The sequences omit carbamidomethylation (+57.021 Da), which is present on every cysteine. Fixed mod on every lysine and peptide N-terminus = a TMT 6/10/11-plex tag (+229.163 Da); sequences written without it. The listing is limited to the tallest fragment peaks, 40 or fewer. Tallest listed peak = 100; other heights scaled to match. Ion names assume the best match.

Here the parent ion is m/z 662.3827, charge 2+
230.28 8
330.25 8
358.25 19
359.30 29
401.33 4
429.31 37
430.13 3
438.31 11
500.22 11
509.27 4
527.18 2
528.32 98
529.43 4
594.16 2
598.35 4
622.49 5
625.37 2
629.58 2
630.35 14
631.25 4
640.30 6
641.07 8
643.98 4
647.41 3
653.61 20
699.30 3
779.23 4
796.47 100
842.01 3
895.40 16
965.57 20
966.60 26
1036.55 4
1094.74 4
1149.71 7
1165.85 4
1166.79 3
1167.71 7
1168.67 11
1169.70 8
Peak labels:
  330.25 a1
  358.25 b1
  359.30 y3
  401.33 a2
  429.31 b2
  430.13 b2 isotope
  528.32 b3
  529.43 b3 isotope
  625.37 b4
  653.61 precursor-H2O²⁺
  699.30 y6
  796.47 y7
  895.40 y8
  965.57 b7
  966.60 y9
  1036.55 b8
  1149.71 b9
Proposed peptides: {"QAVPPQDAIR": "99%"}
Modified residues: only the fixed ones
Chemical formula: C55[13C]4H99N16[15N]O17
Mass error: -0.1 ppm
Intensity explained: 75%
Bonds covered: 7 of 9
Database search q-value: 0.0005
From protein: Ecotropic viral integration site 5 protein (PAPYR_11138, A0ABQ8U7C1)
Organism: Paratrimastix pyriformis
Observed mass: 1322.751 Da
Residues the ladder does not order: P5-D7

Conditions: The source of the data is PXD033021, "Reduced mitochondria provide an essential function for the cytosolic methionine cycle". Species sampled: Paratrimastix pyriformis. Conditions of this sample: material: cells; tmt channels: differential centrifugation subcellular fractions (LOPIT). Proteolysis: trypsin. The mass spectrometer used was Orbitrap Fusion, with CID as the fragmentation method. Fragment masses are of low resolution, good to about 0.5 m/z.